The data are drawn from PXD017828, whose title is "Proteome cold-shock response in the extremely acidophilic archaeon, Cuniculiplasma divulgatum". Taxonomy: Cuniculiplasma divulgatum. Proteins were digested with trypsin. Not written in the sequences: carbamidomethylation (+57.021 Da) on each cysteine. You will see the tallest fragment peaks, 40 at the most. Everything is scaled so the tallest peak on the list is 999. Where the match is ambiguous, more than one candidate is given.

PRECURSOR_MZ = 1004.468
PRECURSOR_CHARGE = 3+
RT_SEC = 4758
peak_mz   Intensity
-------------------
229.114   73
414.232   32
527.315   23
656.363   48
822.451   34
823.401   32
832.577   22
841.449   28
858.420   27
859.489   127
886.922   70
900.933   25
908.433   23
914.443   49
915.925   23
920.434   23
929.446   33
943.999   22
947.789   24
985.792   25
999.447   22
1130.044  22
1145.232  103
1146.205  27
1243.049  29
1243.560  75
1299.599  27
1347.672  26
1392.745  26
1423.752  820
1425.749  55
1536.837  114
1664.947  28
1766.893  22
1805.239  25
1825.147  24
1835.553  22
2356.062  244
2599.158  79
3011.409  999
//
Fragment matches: 3011.41 p, 2356.06 y18, 1243.56 y19++ iso1, 656.36 b6, 414.23 b4, 1243.05 y19++, 1299.60 y20++, 527.32 b5
Putative peptide: ATQILEPYDCFFFEEPLHPELEMR
How sure: 60%
Alternatives: another sequence or form (40%)